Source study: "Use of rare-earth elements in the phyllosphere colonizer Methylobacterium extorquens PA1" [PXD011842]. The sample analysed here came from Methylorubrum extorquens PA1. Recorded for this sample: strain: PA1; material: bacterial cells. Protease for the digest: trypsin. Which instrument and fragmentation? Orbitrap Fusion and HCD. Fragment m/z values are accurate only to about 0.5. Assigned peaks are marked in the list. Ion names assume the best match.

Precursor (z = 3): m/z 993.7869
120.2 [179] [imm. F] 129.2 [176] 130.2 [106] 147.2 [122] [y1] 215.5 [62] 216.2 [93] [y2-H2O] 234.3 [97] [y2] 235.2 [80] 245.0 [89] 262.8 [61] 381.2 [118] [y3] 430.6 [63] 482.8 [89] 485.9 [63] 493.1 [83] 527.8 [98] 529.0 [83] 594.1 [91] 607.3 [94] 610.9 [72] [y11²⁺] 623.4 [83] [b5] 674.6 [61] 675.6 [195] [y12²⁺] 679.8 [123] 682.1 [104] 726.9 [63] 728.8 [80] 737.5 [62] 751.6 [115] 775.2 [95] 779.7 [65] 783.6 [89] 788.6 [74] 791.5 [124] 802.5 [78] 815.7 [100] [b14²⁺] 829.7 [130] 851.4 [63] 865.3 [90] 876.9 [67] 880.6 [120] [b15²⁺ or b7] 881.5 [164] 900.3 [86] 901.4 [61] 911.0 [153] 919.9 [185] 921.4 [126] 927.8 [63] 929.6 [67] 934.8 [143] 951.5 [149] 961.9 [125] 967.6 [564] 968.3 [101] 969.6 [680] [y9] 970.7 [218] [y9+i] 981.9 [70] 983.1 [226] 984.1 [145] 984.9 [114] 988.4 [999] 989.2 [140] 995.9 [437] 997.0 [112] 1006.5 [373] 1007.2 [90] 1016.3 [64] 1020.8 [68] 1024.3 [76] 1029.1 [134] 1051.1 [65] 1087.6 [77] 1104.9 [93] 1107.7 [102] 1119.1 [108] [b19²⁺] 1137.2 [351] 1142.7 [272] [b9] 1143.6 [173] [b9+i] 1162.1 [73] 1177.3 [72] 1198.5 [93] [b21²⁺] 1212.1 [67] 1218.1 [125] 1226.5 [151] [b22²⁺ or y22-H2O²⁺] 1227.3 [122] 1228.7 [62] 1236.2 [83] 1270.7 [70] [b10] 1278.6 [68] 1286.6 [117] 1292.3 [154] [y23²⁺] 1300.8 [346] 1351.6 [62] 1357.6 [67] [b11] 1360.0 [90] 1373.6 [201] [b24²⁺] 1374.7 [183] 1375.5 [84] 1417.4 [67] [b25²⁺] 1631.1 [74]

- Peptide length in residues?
  Its length is 26 residues.

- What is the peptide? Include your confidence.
  [Gln->pyro-Glu]-QRELLQEFDQSASDENHPESAGFFSK 0.99

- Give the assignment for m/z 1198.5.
  m/z 1198.5 is labelled b21²⁺, which refers to the first 21 residues (QRELLQEFDQSASDENHPESA), charge 2+.

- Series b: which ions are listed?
  b5, b9, b10, b11, b14, b19, b21, b24 and b25.

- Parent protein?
  Chaperone protein DnaJ (dnaJ, A9W6R8), residues 348 to 373.

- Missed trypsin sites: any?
  The missed-cleavage count is 1, with no cut after R2.